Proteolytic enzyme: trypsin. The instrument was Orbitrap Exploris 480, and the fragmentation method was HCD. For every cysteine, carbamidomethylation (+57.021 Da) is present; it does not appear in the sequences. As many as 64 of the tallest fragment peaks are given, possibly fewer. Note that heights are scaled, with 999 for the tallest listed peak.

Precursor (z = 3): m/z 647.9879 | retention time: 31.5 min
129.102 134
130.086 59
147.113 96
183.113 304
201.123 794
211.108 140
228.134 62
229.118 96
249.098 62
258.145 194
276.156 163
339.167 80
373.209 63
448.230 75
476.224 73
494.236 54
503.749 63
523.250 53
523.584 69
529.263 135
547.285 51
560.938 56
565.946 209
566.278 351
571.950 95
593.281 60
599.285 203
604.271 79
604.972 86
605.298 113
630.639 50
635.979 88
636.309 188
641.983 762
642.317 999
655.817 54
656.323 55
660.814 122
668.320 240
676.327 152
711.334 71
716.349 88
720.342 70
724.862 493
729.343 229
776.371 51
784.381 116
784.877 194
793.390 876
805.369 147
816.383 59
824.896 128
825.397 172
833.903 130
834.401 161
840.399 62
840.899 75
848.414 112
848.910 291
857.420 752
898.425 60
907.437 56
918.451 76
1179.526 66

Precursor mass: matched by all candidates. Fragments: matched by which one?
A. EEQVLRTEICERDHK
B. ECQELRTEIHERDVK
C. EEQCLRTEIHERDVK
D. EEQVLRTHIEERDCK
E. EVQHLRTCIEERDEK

It is E, EVQHLRTCIEERDEK.

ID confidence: 0.99
Peak identities: y(1)-H2O (129.102), y(1)-NH3 (130.086), y(1) (147.113), a(2) (201.123), b(2)-H2O (211.108), VQ internal (228.134), b(2) (229.118), y(2)-H2O (258.145), y(2) (276.156), b(3)-H2O (339.167), b(6)-H2O^2 (373.209), b(4)-H2O (476.224), b(4) (494.236), b(8)-H2O^2 (503.749), y(12)^3 (529.263), y(4) (547.285), y(13)^3 (571.950), y(14)^3 (604.972), parent-H2O^3 (641.983), parent-NH3^3 (642.317), y(10)^2 (668.320), y(5) (676.327), y(11)-NH3^2 (716.349), y(11)^2 (724.862), y(12)-H2O^2 (784.381), y(12)-NH3^2 (784.877), y(12)^2 (793.390), y(6) (805.369), b(13)-H2O^2 (824.896), b(13)-NH3^2 (825.397), b(13)^2 (833.903), b(13)^2 M+1 (834.401), y(13)-H2O^2 (848.414), y(13)-NH3^2 (848.910), y(13)^2 (857.420), b(14)^2 (898.425), y(7) (918.451), y(9) (1179.526)